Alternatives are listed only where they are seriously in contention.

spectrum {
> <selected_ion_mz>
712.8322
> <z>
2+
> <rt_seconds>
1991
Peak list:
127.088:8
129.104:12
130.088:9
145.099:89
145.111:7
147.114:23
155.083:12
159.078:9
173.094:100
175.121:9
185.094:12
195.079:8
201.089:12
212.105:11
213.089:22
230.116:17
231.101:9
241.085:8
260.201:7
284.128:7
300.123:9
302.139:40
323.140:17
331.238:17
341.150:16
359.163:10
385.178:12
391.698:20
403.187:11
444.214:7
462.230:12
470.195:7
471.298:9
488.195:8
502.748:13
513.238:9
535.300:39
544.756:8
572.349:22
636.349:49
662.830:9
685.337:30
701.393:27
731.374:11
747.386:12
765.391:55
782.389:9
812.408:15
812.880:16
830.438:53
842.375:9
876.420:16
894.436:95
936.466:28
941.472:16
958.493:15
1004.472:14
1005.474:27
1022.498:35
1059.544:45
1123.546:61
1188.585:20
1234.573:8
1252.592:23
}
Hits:
1. TAETQEETGM[Oxidation]ALK: 0.99
Molecular formula: C57H97N15O25S; Monoisotopic mass: 1423.6501 Da; Mass error: -0.2 ppm; Share of listed intensity explained: 78%; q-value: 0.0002; Residues whose order the peaks leave open: T1-A2, G9-M10
Fragment annotation: 129.104 (y1-H2O), 130.088 (y1-NH3), 145.099 (a2), 147.114 (y1), 155.083 (b2-H2O), 159.078 (int TG), 173.094 (b2), 201.089 (int AE), 212.105 (int TQ-H2O), 213.089 (int ET-H2O), 230.116 (int TQ), 231.101 (int ET), 260.201 (y2), 284.128 (b3-H2O), 302.139 (b3), 331.238 (y3), 341.150 (int ETQ-H2O), 359.163 (int ETQ), 385.178 (b4-H2O), 403.187 (b4), 471.298 (y5-CH4SO), 502.748 (y9-H2O++), 513.238 (b5-H2O), 535.300 (y5), 572.349 (y6-CH4SO), 636.349 (y6), 701.393 (y7-CH4SO), 747.386 (y7-H2O), 765.391 (y7), 830.438 (y8-CH4SO), 876.420 (y8-H2O), 894.436 (y8), 958.493 (y9-CH4SO), 1005.474 (y9-NH3), 1022.498 (y9), 1059.544 (y10-CH4SO), 1123.546 (y10), 1188.585 (y11-CH4SO), 1234.573 (y11-H2O), 1252.592 (y11)

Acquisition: Species of origin: Sus scrofa. The digesting enzyme was trypsin. MS/MS acquired on Orbitrap Fusion.